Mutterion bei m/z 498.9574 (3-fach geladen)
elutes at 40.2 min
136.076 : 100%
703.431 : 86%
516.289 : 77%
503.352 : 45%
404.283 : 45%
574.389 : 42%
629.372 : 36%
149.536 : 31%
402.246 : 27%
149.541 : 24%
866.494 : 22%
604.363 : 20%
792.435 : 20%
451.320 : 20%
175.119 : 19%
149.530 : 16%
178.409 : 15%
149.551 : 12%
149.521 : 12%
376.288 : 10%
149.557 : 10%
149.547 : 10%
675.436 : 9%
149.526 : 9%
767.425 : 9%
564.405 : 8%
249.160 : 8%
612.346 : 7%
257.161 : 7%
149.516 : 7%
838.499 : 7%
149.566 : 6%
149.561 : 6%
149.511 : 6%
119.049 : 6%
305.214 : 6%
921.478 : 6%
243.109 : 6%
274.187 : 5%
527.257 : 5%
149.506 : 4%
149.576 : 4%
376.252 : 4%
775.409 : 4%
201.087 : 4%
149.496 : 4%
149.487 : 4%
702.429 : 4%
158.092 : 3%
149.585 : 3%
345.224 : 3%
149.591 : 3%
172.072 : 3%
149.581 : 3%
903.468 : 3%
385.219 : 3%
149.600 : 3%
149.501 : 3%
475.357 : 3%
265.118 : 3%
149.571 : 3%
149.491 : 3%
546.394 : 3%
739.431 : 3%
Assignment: [TMTpro]-VVAEYLNGAVR
Certainty: secure
Modified residues: a TMTpro tag on the N-terminus
Calculated mass: 1493.8527 Da
Precursor error: -1.5 ppm
Intensity explained: 68%
Backbone bonds with an ion: 10 of 10
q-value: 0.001
Species: Homo sapiens
Interpreted peaks: imm(Y) at 136.076, y1-NH3+ at 158.092, NG internal at 172.072, y1+ at 175.119, AE internal at 201.087, NGA internal at 243.109, y2-NH3+ at 257.161, y2+ at 274.187, whole tag at 305.214, y3+ at 345.224, a1+ at 376.288, y4-NH3+ at 385.219, y4+ at 402.246, b1+ at 404.283, a2+ at 475.357, b2+ at 503.352, y5+ at 516.289, a3+ at 546.394, b3+ at 574.389, y6-NH3+ at 612.346, y6+ at 629.372, a4+ at 675.436, b4+ at 703.431, y7-NH3+ at 775.409, y7+ at 792.435, a5+ at 838.499, b5+ at 866.494, y8-H2O+ at 903.468, y8+ at 921.478

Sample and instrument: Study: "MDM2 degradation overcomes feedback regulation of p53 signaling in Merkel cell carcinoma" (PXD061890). The specimen is from Homo sapiens. The digestion used trypsin. Tandem mass spectra were obtained on Orbitrap Fusion Lumos by means of HCD fragmentation.